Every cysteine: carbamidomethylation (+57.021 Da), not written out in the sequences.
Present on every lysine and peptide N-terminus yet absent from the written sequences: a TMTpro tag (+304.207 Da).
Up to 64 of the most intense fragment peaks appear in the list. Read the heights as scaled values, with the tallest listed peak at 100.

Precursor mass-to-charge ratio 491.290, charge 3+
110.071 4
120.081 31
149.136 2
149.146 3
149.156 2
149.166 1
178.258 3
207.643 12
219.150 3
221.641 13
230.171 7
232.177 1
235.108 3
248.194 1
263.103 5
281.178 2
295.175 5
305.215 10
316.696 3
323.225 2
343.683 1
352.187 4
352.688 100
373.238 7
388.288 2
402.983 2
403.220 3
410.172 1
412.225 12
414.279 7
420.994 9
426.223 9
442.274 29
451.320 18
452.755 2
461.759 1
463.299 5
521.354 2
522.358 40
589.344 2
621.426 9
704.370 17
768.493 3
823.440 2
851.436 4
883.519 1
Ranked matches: {"HFDFVAK": "near certain"}
Mods: only the fixed ones | Theoretical neutral mass: 1470.8480 Da | Neutral mass: 1470.848 Da
Marked peaks: 352.69 -> b3²⁺, 522.36 -> y2, 120.08 -> imm(F), 442.27 -> b1, 451.32 -> y1, 704.37 -> b3, 221.64 -> b1²⁺, 305.22 -> whole tag, 426.22 -> b4²⁺, 621.43 -> y3, 414.28 -> a1, 263.10 -> int. FD, 295.18 -> b2²⁺, 851.44 -> b4, 110.07 -> imm(H), 768.49 -> y4, 235.11 -> int. FD-CO, 589.34 -> b2, 823.44 -> a4, 343.68 -> b3-H2O²⁺, 883.52 -> y5, 410.17 -> int. FDF

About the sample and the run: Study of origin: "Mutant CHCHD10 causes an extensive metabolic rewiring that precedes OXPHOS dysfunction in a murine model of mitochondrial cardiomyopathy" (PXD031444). The sample is from Mus musculus. Proteins were cut into peptides with trypsin. For these measurements the instrument was Orbitrap Fusion Lumos and fragmentation was done by HCD.